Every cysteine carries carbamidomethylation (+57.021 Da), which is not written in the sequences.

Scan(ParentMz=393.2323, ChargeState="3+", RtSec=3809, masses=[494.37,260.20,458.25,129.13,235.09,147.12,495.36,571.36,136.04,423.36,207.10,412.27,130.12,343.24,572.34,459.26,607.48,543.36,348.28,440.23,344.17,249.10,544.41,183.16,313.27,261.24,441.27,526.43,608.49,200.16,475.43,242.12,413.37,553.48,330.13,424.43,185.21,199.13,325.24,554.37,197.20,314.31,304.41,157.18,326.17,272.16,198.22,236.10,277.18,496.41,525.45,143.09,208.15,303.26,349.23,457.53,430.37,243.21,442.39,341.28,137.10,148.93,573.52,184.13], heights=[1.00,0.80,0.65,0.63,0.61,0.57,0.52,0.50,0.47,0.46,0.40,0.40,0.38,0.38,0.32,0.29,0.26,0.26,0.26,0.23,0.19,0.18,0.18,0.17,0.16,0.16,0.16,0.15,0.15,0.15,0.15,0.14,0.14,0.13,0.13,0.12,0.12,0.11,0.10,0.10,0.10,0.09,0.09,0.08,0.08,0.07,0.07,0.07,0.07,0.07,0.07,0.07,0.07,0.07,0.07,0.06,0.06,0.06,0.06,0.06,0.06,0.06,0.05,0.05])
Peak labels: 147.12 y1, 260.20 y2, 423.36 y3, 494.37 y4, 607.48 y5, 304.41 y5++, 525.45 y9++, 343.24 b3, 458.25 b4, 571.36 b5, 129.13 y1-H2O, 325.24 b3-H2O, 440.23 b4-H2O, 200.16 a2, 136.04 Imm-Y, 424.43 y3 13C
Top hit: KVDDIIAYLK (99%)
Chemical formula: C55H92N12O16
Theoretical neutral mass: 1176.6754 Da
Precursor mass error: -0.3 ppm
Bonds covered: 8 of 9

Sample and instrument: In terms of species, the sample is from Methylorubrum extorquens PA1. Sample details: strain: PA1; material: bacterial cells. Proteolytic enzyme: trypsin. The measurements used Orbitrap Fusion as the mass spectrometer and HCD for fragmentation. Fragment m/z values are accurate only to about 0.5.